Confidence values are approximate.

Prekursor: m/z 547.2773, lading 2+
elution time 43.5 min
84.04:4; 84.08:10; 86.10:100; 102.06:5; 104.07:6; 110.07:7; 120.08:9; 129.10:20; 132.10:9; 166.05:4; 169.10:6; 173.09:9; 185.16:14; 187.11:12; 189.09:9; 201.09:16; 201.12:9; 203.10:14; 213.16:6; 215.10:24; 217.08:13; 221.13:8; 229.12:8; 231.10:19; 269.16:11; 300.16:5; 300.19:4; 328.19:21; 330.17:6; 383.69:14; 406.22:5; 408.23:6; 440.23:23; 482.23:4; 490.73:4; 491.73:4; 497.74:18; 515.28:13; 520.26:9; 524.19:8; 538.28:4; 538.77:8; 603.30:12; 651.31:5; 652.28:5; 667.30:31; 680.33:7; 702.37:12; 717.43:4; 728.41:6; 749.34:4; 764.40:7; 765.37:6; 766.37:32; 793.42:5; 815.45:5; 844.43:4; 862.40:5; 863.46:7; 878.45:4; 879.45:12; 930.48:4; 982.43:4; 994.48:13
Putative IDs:
1) VDIVM[Oxidation]NHHL 0.99
Modifications: oxidation on M5
Intensity explained: 63%
Bond coverage: 8 of 8
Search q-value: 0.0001
Measured neutral mass: 1092.540 Da
Order not shown by the fragments: none
Matched peaks: immonium L/I (86.10), y6 (766.37), y5 (667.30), b2 (215.10), y7^2 (440.23), b3 (328.19), y8^2 (497.74), y6^2 (383.69), IV-28 internal (185.16), y8 (994.48), precursor-64^2 (515.28), y7 (879.45), y5-64 (603.30), y6-64 (702.37), a2 (187.11), y2 (269.16), y4 (520.26), DI-28 internal (201.12), y1 (132.10), DI internal (229.12), immonium H (110.07), y7-64^2 (408.23), IV internal (213.16), y7-64 (815.45), y3 (406.22), precursor-18^2 (538.28), y8-64 (930.48), a3 (300.19), y6-17 (749.34)

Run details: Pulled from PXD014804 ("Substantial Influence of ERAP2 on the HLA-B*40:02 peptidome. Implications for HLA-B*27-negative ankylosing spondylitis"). The sample is from Homo sapiens. Conditions of this sample: strain: HMy2.C1R transfected with HLA-B*40:02; material: B lymphoblastoid cells; extract: HLA class I-bound peptides (W6/32 immunoaffinity, acid elution). No protease was used to prepare these peptides. Instrument = Q Exactive; fragmentation = HCD.